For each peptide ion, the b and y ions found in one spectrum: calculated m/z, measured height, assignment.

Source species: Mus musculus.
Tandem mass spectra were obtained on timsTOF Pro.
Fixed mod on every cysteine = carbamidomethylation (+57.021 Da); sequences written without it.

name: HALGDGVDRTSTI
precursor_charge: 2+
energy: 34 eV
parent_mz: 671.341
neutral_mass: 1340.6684
m/z (Th),Abundance (%),Ion
322.187,40,b3
379.209,53,b4
421.229,48,y4
494.236,52,b5
577.330,46,y5
650.326,33,b7
692.357,39,y6
765.353,26,b8
791.426,19,y7
848.447,100,y8
921.454,18,b9
963.474,24,y9
1020.496,60,y10
1022.501,43,b10

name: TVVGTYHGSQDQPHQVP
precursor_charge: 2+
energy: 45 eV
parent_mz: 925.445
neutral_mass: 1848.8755
m/z (Th),Abundance (%),Ion
343.198,75,y3
357.213,56,b4
458.261,49,b5
480.257,28,y4
577.309,71,y5
621.324,62,b6
705.368,67,y6
758.383,72,b7
815.405,100,b8
820.395,29,y7
948.453,54,y8
1030.495,15,b10
1092.507,54,y10

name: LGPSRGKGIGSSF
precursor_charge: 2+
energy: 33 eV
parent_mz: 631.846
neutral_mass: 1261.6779
m/z (Th),Abundance (%),Ion
340.150,67,y3
397.172,56,y4
510.256,55,y5
511.299,58,b5
567.277,35,y6
568.320,44,b6
696.415,71,b7
752.394,27,y8
753.437,76,b8
866.521,100,b9
908.495,34,y9
923.542,71,b10
995.527,12,y10
1010.574,29,b11
1092.580,46,y11
1097.606,25,b12

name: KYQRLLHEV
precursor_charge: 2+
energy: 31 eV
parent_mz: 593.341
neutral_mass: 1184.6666
m/z (Th),Abundance (%),Ion
384.188,100,y3
420.224,17,b3
497.272,37,y4
576.325,89,b4
610.356,38,y5
689.409,25,b5
766.457,17,y6
802.493,67,b6
894.516,93,y7
939.552,56,b7
1057.579,27,y8
1068.595,19,b8

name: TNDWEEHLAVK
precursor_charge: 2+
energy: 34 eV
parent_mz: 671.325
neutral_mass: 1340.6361
m/z (Th),Abundance (%),Ion
317.218,100,y3
331.125,41,b3
430.302,66,y4
517.204,89,b4
567.361,80,y5
646.247,79,b5
696.404,96,y6
775.289,27,b6
825.446,88,y7
912.348,39,b7
1011.526,43,y8
1025.432,19,b8
1096.469,8,b9

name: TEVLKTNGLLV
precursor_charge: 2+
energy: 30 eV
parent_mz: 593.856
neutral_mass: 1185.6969
m/z (Th),Abundance (%),Ion
330.166,56,b3
443.250,24,b4
515.319,17,y5
571.345,96,b5
616.366,56,y6
744.461,40,y7
786.436,18,b7
843.457,71,b8
857.545,50,y8
956.541,100,b9
956.614,36,y9
1069.625,43,b10
1085.656,43,y10

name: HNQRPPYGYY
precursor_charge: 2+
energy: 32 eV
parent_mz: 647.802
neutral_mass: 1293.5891
m/z (Th),Abundance (%),Ion
536.269,100,b4
565.229,42,y4
633.322,21,b5
759.335,56,y6
915.436,37,y7
950.459,17,b8
1043.495,61,y8

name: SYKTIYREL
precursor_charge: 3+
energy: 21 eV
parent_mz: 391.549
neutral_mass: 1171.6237
m/z (Th),Abundance (%),Ion
379.198,30,b3
417.246,23,y3
461.771,50,y7^2
480.245,33,b4
521.272,39,b8^2
543.303,63,y8^2
580.309,100,y4
593.329,37,b5
693.393,35,y5
794.441,53,y6
922.536,17,y7

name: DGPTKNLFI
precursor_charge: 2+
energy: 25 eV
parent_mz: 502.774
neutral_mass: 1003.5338
m/z (Th),Abundance (%),Ion
371.156,30,b4
499.251,20,b5
613.294,29,b6
634.392,26,y5
726.378,100,b7
735.440,26,y6
832.493,10,y7
873.446,61,b8
889.514,31,y8

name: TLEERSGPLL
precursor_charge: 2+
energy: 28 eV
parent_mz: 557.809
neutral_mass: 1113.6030
m/z (Th),Abundance (%),Ion
342.239,18,y3
344.182,36,b3
473.224,31,b4
486.292,23,y5
629.325,58,b5
642.393,33,y6
716.357,25,b6
771.436,99,y7
773.379,78,b7
870.432,27,b8
900.479,100,y8
983.516,64,b9
1013.563,40,y9

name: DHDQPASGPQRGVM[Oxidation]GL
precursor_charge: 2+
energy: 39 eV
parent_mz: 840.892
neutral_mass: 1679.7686
m/z (Th),Abundance (%),Ion
336.159,52,y3
368.120,94,b3
435.227,30,y4
492.249,42,y5
496.179,100,b4
593.231,21,b5
648.350,44,y6
664.269,63,b6
751.301,41,b7
776.408,38,y7
808.322,46,b8
873.461,49,y8
930.483,7,y9
1017.515,17,y10
1088.552,39,y11